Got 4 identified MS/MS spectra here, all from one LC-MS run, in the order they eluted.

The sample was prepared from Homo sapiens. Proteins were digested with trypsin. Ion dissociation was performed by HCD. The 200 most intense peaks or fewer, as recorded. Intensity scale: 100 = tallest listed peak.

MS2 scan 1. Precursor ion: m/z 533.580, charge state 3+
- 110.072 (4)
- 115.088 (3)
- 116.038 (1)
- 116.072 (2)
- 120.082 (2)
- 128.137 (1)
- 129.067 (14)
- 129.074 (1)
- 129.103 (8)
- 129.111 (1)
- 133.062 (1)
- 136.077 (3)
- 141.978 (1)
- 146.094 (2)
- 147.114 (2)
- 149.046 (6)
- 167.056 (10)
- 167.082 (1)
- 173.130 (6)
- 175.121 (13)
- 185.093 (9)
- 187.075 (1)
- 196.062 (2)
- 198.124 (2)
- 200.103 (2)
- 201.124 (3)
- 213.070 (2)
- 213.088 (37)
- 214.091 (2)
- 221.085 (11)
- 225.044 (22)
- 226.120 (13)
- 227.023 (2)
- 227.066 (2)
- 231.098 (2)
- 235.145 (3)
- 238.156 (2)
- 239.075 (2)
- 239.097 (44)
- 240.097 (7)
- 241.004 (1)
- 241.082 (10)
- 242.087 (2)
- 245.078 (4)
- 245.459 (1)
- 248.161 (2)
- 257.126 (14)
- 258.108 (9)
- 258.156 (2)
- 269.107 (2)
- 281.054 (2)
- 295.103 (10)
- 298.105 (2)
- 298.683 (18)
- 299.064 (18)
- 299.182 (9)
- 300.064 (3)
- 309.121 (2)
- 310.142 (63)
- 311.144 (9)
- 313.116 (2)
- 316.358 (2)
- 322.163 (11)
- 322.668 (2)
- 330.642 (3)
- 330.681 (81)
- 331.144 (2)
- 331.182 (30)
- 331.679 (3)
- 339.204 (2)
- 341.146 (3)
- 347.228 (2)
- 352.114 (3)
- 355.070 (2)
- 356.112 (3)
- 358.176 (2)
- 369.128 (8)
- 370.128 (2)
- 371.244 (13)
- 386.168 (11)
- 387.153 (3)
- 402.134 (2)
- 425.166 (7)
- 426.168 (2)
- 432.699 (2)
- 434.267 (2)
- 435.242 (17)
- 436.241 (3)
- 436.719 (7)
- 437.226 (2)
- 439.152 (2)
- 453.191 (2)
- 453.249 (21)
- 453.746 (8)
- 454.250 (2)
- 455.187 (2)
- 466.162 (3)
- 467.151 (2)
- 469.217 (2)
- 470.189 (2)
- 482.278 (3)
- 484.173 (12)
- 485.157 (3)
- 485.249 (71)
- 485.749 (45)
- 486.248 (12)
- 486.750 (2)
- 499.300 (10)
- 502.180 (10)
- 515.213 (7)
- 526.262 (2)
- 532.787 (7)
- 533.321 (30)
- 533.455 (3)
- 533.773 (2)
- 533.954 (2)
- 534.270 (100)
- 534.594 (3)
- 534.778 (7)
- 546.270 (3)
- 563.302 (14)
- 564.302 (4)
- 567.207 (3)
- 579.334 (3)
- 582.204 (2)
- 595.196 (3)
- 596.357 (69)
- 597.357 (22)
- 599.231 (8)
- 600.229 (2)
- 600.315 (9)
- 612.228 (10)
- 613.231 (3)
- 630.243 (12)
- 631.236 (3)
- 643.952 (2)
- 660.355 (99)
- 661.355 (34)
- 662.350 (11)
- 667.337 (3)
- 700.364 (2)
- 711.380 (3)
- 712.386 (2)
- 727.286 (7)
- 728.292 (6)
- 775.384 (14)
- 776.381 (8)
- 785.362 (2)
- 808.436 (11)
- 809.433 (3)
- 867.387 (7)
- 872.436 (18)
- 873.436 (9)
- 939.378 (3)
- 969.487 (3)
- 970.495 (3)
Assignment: GAQEEDPPDPQLM[+15.9949]R
Confidence: 0.99
Could also be: none found
Explained intensity: 65% | Bond coverage: 11 of 13 | Taxon: Homo sapiens | Order taken from the database: G1-A2, L12-M13
Assigned peaks: b2 129.067 | y1 175.121 | internal-DP-28 185.093 | internal-PQ-28 198.124 | internal-AQ 200.103 | internal-DP 213.088 | internal-DP M+1 214.091 | internal-PQ 226.120 | internal-ED-18 227.066 | b3-17 240.097 | internal-ED 245.078 | b3 257.126 | internal-QE 258.108 | y5-64^2+ 298.683 | y5-64^2+ M+1 299.182 | internal-DPP 310.142 | internal-DPP M+1 311.144 | y5-17^2+ 322.163 | y5^2+ 330.681 | y5^2+ M+1 331.182 | internal-PQL 339.204 | internal-DPQ 341.146 | a4 358.176 | y3-64 371.244 | b4 386.168 | internal-QEE 387.153 | y3 435.242 | y3 M+1 436.241 | y7^2+ 436.719 | y8-64^2+ 453.249 | y8-64^2+ M+1 453.746 | y8-64^2+ M+2 454.250 | y8^2+ 485.249 | y8^2+ M+1 485.749 | y8^2+ M+2 486.248 | y8^2+ M+3 486.750 | y4-64 499.300 | internal-QEED 502.180 | b5 515.213 | y4-17 546.270 | y4 563.302 | y4 M+1 564.302 | y5-64 596.357 | y5-64 M+1 597.357 | b6-18 612.228 | b6-18 M+1 613.231 | b6 630.243 | y5 660.355 | y5 M+1 661.355 | y6-64 711.380 | y6-64 M+1 712.386 | b7 727.286 | b7 M+1 728.292 | y6 775.384 | y6 M+1 776.381 | y7-64 808.436 | y7-64 M+1 809.433 | y7 872.436 | y7 M+1 873.436 | b9 939.378 | y8 969.487 | y8 M+1 970.495

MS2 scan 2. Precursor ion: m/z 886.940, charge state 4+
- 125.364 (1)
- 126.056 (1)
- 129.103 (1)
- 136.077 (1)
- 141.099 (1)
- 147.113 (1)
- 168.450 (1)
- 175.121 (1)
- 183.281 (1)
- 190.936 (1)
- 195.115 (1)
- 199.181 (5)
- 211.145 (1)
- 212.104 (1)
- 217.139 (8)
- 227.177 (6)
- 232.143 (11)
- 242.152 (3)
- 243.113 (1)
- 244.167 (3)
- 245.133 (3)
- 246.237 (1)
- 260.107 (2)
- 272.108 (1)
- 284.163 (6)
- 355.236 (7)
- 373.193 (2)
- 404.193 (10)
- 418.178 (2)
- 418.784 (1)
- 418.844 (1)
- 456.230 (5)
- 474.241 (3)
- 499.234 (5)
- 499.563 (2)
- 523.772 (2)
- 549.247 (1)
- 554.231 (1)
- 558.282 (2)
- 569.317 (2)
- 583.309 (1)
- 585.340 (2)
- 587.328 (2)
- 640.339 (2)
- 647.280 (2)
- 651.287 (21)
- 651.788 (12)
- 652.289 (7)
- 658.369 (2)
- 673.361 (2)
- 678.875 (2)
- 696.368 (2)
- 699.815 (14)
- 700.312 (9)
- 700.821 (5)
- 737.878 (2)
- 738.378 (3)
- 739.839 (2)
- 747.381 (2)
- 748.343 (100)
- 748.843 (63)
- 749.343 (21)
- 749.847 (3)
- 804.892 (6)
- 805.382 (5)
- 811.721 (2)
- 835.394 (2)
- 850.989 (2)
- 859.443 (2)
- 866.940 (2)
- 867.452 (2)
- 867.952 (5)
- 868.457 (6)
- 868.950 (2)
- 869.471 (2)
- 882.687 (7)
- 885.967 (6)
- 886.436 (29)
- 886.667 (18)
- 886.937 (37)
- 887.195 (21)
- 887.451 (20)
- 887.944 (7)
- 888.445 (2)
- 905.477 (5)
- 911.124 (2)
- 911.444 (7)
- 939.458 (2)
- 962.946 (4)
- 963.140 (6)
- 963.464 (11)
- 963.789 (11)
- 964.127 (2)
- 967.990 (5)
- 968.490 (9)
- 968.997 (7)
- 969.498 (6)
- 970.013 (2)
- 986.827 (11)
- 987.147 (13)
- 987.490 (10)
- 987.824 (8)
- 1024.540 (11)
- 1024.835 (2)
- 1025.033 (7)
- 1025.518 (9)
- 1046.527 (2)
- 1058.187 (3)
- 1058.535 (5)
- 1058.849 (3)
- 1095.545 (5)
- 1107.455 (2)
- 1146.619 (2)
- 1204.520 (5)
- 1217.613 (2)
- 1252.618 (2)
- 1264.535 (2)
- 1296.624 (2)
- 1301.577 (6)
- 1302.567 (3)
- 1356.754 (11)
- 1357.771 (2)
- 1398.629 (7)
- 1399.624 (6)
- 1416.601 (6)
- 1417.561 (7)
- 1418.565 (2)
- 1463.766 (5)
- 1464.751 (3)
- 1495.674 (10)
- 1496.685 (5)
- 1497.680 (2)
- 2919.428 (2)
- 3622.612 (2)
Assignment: MLQTLAGVNLAGHSVQGGMALPPPPHGHEGADGDGR
Confidence: 0.99
Could also be: none found
Explained intensity: 60% | Bond coverage: 20 of 35 | Taxon: Homo sapiens | Order taken from the database: M1-L2, G7-L10, G12-Q16, M19-A20, H26-E29, G30-A31, G33-D34
Assigned peaks: y1 175.121 | internal-PP 195.115 | internal-LP 211.145 | a2 217.139 | y2 232.143 | internal-LQ 242.152 | b2 245.133 | y5^2+ 260.107 | b3 373.193 | y4 404.193 | b4-18 456.230 | b4 474.241 | y15^3+ 499.234 | y11^2+ 554.231 | b5-18 569.317 | b5 587.328 | y7 647.280 | y13^2+ 651.287 | y13^2+ M+1 651.788 | y13^2+ M+2 652.289 | b6 658.369 | y14^2+ 699.815 | y14^2+ M+1 700.312 | b15-17^2+ 738.378 | y15-17^2+ 739.839 | y15^2+ 748.343 | y15^2+ M+1 748.843 | y15^2+ M+2 749.343 | y15^2+ M+3 749.847 | y16^2+ 804.892 | y25^3+ 811.721 | y26^3+ 835.394 | b18-17^2+ 859.443 | b18^2+ 867.952 | b18^2+ M+1 868.457 | parent-17^4+ 882.687 | parent^4+ 886.937 | parent^4+ M+1 887.195 | parent^4+ M+2 887.451 | y20^2+ 962.946 | y30^3+ 963.140 | y31^3+ 986.827 | b10-17 1024.540 | y33^3+ 1058.187 | y11 1107.455 | y12 1204.520 | y13 1301.577 | y14 1398.629 | y14 M+1 1399.624 | y15 1495.674 | y15 M+1 1496.685 | y15 M+2 1497.680

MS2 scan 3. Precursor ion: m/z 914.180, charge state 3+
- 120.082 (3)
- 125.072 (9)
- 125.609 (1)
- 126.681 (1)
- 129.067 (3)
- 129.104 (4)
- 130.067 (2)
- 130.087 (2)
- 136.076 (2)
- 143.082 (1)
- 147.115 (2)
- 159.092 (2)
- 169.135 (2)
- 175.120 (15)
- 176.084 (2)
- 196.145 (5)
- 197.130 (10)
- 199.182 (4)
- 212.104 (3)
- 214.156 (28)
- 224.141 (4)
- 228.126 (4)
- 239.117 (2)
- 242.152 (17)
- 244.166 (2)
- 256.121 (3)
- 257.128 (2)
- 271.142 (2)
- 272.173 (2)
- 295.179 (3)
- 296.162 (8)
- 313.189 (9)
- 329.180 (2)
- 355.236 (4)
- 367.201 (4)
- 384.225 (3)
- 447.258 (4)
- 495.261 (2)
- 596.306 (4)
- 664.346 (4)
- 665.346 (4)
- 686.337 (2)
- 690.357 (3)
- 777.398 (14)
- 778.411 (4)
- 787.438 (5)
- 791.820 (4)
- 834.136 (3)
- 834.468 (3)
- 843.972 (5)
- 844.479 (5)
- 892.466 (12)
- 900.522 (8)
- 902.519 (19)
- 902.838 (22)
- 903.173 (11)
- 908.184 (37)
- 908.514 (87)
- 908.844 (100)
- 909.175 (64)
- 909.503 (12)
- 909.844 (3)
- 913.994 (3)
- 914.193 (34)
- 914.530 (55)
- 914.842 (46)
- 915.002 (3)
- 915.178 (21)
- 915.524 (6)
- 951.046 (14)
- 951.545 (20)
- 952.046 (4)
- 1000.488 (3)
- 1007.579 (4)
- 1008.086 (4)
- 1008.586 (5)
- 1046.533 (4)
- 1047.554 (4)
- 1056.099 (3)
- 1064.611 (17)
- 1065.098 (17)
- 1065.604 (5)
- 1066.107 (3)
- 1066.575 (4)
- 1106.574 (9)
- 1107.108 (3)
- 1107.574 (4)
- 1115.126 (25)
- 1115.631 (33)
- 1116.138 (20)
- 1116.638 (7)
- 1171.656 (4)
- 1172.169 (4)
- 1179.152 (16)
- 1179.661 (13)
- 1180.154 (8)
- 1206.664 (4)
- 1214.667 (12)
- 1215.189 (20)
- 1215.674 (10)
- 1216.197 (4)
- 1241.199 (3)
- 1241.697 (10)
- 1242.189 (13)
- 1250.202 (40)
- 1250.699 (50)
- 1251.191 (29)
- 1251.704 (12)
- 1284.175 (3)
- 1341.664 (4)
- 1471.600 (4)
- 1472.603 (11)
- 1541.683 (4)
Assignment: QIAAQTNLTLLQVNNWFINARRR
Confidence: 0.99
Could also be: none found
Explained intensity: 62% | Bond coverage: 12 of 22 | Order taken from the database: Q1-I2, Q12-A20
Assigned peaks: immonium F 120.082 | internal-AA 143.082 | immonium W 159.092 | y1 175.120 | a2 214.156 | b2-18 224.141 | b2 242.152 | y3^2+ 244.166 | internal-AAQ 271.142 | b3-18 295.179 | b3-17 296.162 | b3 313.189 | internal-LLQ 355.236 | b4-17 367.201 | b4 384.225 | b5-17 495.261 | b6-17 596.306 | y12^2+ 787.438 | y13^2+ 843.972 | y13^2+ M+1 844.479 | y14^2+ 900.522 | parent-18^3+ 908.184 | parent-17^3+ 908.514 | parent-17^3+ M+1 908.844 | parent-17^3+ M+2 909.175 | parent-17^3+ M+3 909.503 | y15^2+ 951.046 | y15^2+ M+1 951.545 | y15^2+ M+2 952.046 | y16^2+ 1007.579 | y16^2+ M+1 1008.086 | y16^2+ M+2 1008.586 | y17-17^2+ 1056.099 | y17^2+ 1064.611 | y18^2+ 1115.126 | y18^2+ M+1 1115.631 | y18^2+ M+2 1116.138 | y18^2+ M+3 1116.638 | y19^2+ 1179.152 | y19^2+ M+1 1179.661 | y19^2+ M+2 1180.154 | y20^2+ 1214.667 | y21-18^2+ 1241.199 | y21-17^2+ 1241.697 | y21-17^2+ M+1 1242.189 | y21^2+ 1250.202 | y21^2+ M+1 1250.699 | y21^2+ M+2 1251.191

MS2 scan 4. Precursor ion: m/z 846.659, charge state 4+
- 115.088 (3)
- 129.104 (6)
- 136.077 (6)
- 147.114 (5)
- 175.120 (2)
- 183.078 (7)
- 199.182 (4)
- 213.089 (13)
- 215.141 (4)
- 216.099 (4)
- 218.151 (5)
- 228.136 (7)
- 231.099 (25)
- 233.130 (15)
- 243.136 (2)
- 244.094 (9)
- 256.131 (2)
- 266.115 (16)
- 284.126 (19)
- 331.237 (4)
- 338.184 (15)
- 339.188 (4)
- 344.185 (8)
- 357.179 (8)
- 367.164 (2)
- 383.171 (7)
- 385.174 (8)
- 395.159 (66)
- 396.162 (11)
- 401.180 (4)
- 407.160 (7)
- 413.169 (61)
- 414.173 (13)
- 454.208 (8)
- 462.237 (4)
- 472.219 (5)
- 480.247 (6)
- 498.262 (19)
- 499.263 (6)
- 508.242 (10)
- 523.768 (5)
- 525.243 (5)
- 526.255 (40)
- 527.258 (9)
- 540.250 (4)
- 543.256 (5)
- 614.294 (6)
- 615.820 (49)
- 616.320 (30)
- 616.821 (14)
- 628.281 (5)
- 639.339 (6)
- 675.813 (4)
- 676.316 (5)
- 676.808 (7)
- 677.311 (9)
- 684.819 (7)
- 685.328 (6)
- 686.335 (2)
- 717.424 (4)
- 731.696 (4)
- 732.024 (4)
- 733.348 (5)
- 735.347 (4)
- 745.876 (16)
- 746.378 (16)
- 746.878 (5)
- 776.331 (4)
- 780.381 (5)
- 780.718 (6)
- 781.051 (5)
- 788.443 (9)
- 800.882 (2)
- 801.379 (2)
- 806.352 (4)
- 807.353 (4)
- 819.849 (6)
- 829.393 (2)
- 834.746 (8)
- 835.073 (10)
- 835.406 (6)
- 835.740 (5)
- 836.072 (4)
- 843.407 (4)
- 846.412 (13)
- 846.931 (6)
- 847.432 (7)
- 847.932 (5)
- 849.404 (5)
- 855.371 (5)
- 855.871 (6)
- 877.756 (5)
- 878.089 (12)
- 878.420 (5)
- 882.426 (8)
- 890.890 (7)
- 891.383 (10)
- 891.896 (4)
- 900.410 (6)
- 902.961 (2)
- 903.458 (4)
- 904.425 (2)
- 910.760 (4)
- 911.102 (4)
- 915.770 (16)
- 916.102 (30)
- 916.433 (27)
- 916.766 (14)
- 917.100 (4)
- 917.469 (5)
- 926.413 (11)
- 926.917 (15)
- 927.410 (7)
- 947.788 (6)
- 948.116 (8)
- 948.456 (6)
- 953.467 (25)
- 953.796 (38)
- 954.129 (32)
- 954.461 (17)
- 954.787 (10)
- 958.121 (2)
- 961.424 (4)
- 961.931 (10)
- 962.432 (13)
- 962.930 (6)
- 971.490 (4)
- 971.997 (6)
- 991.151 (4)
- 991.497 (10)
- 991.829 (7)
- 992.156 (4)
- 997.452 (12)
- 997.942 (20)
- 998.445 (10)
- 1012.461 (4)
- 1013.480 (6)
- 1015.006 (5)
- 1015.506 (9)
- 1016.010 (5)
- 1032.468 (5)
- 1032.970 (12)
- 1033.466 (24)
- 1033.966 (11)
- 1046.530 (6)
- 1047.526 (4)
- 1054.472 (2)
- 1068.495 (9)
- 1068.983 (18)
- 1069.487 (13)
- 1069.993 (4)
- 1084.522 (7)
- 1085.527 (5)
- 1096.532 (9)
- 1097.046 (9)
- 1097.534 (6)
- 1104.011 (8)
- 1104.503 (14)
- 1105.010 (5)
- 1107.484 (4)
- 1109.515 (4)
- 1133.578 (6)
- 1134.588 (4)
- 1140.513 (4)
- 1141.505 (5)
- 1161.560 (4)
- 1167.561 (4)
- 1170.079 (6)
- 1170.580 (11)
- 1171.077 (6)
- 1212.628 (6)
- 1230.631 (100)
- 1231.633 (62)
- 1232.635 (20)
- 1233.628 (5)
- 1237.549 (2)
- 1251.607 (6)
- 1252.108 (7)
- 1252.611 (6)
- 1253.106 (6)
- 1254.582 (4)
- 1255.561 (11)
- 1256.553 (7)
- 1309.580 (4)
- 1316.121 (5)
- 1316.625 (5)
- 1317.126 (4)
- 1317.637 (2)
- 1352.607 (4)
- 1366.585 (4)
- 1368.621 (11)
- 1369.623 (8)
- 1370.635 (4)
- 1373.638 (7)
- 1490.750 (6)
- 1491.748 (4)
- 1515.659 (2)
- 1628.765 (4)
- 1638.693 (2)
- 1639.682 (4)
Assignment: [-17.0265]-QATEILNEYFYSHLSNPYPSEEAKEELAK
Confidence: 0.99
Could also be: none found
Explained intensity: 62% | Bond coverage: 19 of 28 | Order taken from the database: Q1-A2, L14-N16, P17-Y18, S20-A23, K24-E26
Assigned peaks: y1-18 129.104 | immonium Y 136.077 | y1 147.114 | b2 183.078 | internal-TE-18 213.089 | internal-EI-28 215.141 | internal-NE-28 216.099 | y2 218.151 | internal-LN 228.136 | internal-TE 231.099 | internal-EI 243.136 | internal-NE 244.094 | a3 256.131 | b3-18 266.115 | b3 284.126 | y3 331.237 | internal-TEI 344.185 | internal-LNE 357.179 | a4 385.174 | b4-18 395.159 | b4-18 M+1 396.162 | internal-NEY 407.160 | b4 413.169 | b4 M+1 414.173 | a5 498.262 | a5 M+1 499.263 | b5-18 508.242 | b5 526.255 | b5 M+1 527.258 | y11^2+ 615.820 | y11^2+ M+1 616.320 | y11^2+ M+2 616.821 | b6 639.339 | y6 717.424 | y13^2+ 745.876 | y13^2+ M+1 746.378 | y13^2+ M+2 746.878 | y20^3+ 780.381 | y20^3+ M+1 780.718 | y20^3+ M+2 781.051 | y21^3+ 834.746 | y22^3+ 877.756 | y22^3+ M+1 878.089 | y22^3+ M+2 878.420 | b8 882.426 | y16^2+ 902.961 | y16^2+ M+1 903.458 | y23^3+ 915.770 | y23^3+ M+1 916.102 | y23^3+ M+2 916.433 | y23^3+ M+3 916.766 | y24^3+ 953.467 | y24^3+ M+1 953.796 | y24^3+ M+2 954.129 | y24^3+ M+3 954.461 | y17^2+ 971.490 | y17^2+ M+1 971.997 | y25^3+ 991.151 | y18^2+ 1015.006 | y18^2+ M+1 1015.506 | y18^2+ M+2 1016.010 | b18-18^2+ 1068.495 | b18-17^2+ 1068.983 | b18-17^2+ M+1 1069.487 | b18-17^2+ M+2 1069.993 | y19^2+ 1096.532 | y10 1133.578 | y10 M+1 1134.588 | y20-17^2+ 1161.560 | y20^2+ 1170.079 | y20^2+ M+1 1170.580 | y20^2+ M+2 1171.077 | y11-18 1212.628 | y11 1230.631 | y11 M+1 1231.633 | y11 M+2 1232.635 | y11 M+3 1233.628 | y21^2+ 1251.607 | y21^2+ M+1 1252.108 | y21^2+ M+2 1252.611 | y21^2+ M+3 1253.106 | y22^2+ 1316.121 | y22^2+ M+1 1316.625 | y22^2+ M+2 1317.126 | y22^2+ M+3 1317.637 | y13 1490.750 | y13 M+1 1491.748
Likely also present: GGGSAAAAAAAAASGGAGSDNSVEHSDYR (3+, m/z 845.71): y1 175.120 | y2 338.184 | b6 401.180 | b7 472.219 | b8 543.256 | b9 614.294 | y5 677.311 | b10 685.328 | y6 806.352